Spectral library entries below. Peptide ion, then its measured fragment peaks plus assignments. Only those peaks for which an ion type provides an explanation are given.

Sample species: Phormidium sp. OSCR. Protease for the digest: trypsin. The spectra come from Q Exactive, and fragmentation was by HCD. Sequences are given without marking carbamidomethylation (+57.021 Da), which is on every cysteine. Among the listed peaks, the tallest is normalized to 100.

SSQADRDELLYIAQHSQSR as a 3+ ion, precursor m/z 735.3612
175.119; 8 <y1>
200.102; 4 <int(QA)>
249.159; 14 <int(LY-CO)>
262.150; 7 <y2>
277.154; 9 <int(LY)>
298.647; 5 <y5-H2O^2>
307.653; 18 <y5^2>
362.677; 7 <y6-H2O^2>
363.170; 8 <y6-NH3^2>
390.209; 7 <y3>
407.201; 21 <y7^2>
445.183; 4 <b8^2>
463.743; 14 <y8^2>
477.241; 44 <y4>
501.726; 14 <b9^2>
545.275; 11 <y9^2>
549.264; 6 <b10-H2O^2>
558.269; 17 <b10^2>
596.284; 4 <y5-H2O>
601.813; 3 <y10^2>
614.300; 60 <y5>
630.794; 4 <b11-H2O^2>
639.800; 14 <b11^2>
725.333; 9 <y6-NH3>
729.351; 5 <precursor-H2O^3>
729.686; 12 <precursor-NH3^3>
742.358; 53 <y6>
760.319; 4 <b7>
796.365; 8 <y7-NH3>
813.395; 100 <y7>
889.364; 21 <b8>
909.444; 3 <y8-NH3>
926.479; 39 <y8>
974.450; 3 <a9>
1002.446; 57 <b9>
1072.511; 4 <y9-NH3>
1087.535; 8 <a10>
1089.543; 28 <y9>
1115.530; 70 <b10>
1202.614; 3 <y10>
1250.598; 6 <a11>
1278.593; 53 <b11>
1391.678; 10 <b12>
1462.715; 8 <b13>
1590.776; 10 <b14>
P(correct): 0.99

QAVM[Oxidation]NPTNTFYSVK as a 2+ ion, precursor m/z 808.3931
120.081; 26 <imm F>
129.102; 10 <y1-H2O>
130.086; 16 <y1-NH3>
136.075; 9 <imm Y>
147.113; 23 <y1>
171.112; 8 <int(AV)>
172.108; 13 <a2>
182.093; 15 <b2-H2O>
200.103; 31 <b2>
246.181; 9 <y2>
247.111; 8 <int(VM[Oxidation])>
262.085; 20 <int(M[Oxidation]N)>
281.162; 11 <b3-H2O>
282.145; 27 <b3-NH3>
299.171; 33 <b3>
333.213; 22 <y3>
361.155; 16 <int(VM[Oxidation]N)>
382.209; 5 <b4-CH4SO>
428.195; 8 <b4-H2O>
429.180; 25 <b4-NH3>
496.276; 20 <y4>
543.221; 12 <b5-NH3>
643.346; 9 <y5>
744.396; 11 <y6>
799.388; 34 <precursor-H2O^2>
858.433; 11 <y7>
959.487; 6 <y8>
1038.527; 7 <y9-H2O>
1039.515; 7 <y9-NH3>
1056.536; 100 <y9>
1102.502; 7 <b10-H2O>
1170.578; 39 <y10>
1253.615; 13 <y11-CH4SO>
1317.616; 17 <y11>
P(correct): 0.99

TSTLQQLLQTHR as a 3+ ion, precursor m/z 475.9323
101.071; 42 <imm Q>
110.071; 20 <imm H>
158.092; 11 <y1-NH3>
161.092; 77 <a2>
171.076; 22 <b2-H2O>
175.119; 100 <y1>
187.144; 55 <int(TL-CO)>
189.087; 38 <b2>
197.128; 21 <int(TL-H2O)>
215.139; 24 <int(TL)>
242.149; 24 <int(LQ)>
257.124; 16 <int(QQ)>
272.124; 14 <b3-H2O>
312.179; 25 <y2>
413.225; 53 <y3>
503.282; 26 <y8-H2O^2>
503.778; 32 <y8-NH3^2>
524.257; 11 <y4-NH3>
541.284; 90 <y4>
568.834; 9 <y9^2>
654.369; 81 <y5>
767.453; 53 <y6>
878.479; 11 <y7-NH3>
895.511; 45 <y7>
1023.565; 20 <y8>
P(correct): 0.99

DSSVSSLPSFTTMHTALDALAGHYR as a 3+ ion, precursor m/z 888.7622
185.056; 6 <b2-H2O>
187.108; 9 <int(SV)>
203.067; 6 <b2>
272.088; 41 <b3-H2O>
290.097; 10 <b3>
361.171; 6 <a4>
371.157; 21 <b4-H2O>
389.168; 7 <b4>
458.190; 6 <b5-H2O>
476.198; 6 <b5>
532.263; 10 <y4>
603.300; 9 <y5>
658.307; 7 <b7-H2O>
787.420; 24 <y7>
902.443; 11 <y8>
985.986; 18 <y18-H2O^2>
994.987; 100 <y18^2>
1015.531; 10 <y9>
1051.525; 13 <y19^2>
1086.565; 18 <y10>
1095.045; 16 <y20^2>
1129.557; 6 <y21-H2O^2>
1138.559; 36 <y21^2>
1187.615; 17 <y11>
1324.679; 21 <y12>
1455.726; 8 <y13>
P(correct): 0.99

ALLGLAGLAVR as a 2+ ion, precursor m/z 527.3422
86.097; 100 <imm L/I>
143.118; 5 <int(LG-CO)>
157.133; 30 <a2>
158.093; 2 <y1-NH3>
171.112; 7 <int(LG)>
175.118; 13 <y1>
185.128; 21 <b2>
242.150; 10 <int(GLA)>
284.196; 7 <int(LLG)>
313.186; 2 <int(AGLA)>
327.237; 5 <a4>
345.224; 3 <y3>
355.233; 8 <b4>
515.331; 18 <y5>
586.366; 28 <y6>
699.450; 6 <y7>
756.470; 26 <y8>
869.550; 8 <y9>
P(correct): 0.99